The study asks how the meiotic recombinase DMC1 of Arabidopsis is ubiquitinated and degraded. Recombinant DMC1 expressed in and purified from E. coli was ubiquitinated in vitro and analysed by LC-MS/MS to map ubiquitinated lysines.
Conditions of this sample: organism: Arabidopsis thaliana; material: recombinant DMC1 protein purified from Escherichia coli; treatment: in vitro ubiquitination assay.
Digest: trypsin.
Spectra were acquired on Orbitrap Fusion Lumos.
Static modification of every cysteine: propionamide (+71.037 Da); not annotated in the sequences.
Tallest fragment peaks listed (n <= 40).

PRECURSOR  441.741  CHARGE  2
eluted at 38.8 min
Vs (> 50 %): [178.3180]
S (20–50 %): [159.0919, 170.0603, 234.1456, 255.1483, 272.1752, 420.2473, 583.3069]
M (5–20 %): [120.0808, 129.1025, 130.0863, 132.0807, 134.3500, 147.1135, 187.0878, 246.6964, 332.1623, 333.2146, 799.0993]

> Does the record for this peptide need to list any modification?
The answer is no.

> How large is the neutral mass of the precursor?
881.467 Da [(m/z − 1.00728) × 2].

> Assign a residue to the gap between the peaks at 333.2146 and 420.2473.
Gap of 87.0327 observed, consistent with residue mass 87.0320 for serine (S).

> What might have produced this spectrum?
1. WIYSVSK: almost certain, 99%

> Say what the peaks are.
147.1135 → y1
234.1456 → y2
333.2146 → y3
420.2473 → y4
583.3069 → y5
129.1025 → y1-H2O
130.0863 → y1-NH3
272.1752 → a2
159.0919 → imm(W)

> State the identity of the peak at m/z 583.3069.
The signal at m/z 583.3069 corresponds to y5, namely the last 5 residues (YSVSK), charge 1+.

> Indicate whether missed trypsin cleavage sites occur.
No, none.